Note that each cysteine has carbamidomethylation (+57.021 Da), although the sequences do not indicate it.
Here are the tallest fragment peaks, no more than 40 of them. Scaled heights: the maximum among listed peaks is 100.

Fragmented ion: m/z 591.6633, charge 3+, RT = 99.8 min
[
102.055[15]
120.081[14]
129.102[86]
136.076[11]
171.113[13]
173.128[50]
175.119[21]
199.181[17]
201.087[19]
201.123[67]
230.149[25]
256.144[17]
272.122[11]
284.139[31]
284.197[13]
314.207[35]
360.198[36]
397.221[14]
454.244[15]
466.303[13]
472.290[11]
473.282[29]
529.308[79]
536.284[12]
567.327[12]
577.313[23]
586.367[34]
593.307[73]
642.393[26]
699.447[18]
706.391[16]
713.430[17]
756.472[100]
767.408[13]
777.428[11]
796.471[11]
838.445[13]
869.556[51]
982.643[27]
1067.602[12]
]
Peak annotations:
  529.31 y5-CH4SO
  593.31 y5
  642.39 y6-CH4SO
  230.15 b2
  175.12 y1
  713.43 y7-CH4SO
  706.39 y6
  102.06 immonium E
  536.28 y4
  796.47 b7
  472.29 y4-CH4SO
  777.43 y7
Candidate: TKPWIGLAEALGTLM[+15.9949]R 0.90
Elemental formula: C80H133N21O22S; Calculated monoisotopic mass: 1771.9655 Da; Mass error: +1.5 ppm; Intensity explained: 29%; Cleavages seen: 7 of 15; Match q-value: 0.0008; Source protein: D-3-phosphoglycerate dehydrogenase (PHGDH, O43175); Location: 329-344; Species: Homo sapiens; Precursor neutral mass: 1771.968 Da; Cleavage: one end was not made by the enzyme; Stretches of unproven order: T1-K2, P3-L7, A8-E9, T13-M15

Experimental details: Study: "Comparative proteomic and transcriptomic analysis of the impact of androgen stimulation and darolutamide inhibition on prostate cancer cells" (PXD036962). Sample species: Homo sapiens. Sample details: strain: VCaP; material: prostate cancer cell line. The peptides come from proteins digested with trypsin. Instrument: Q Exactive Plus, HCD.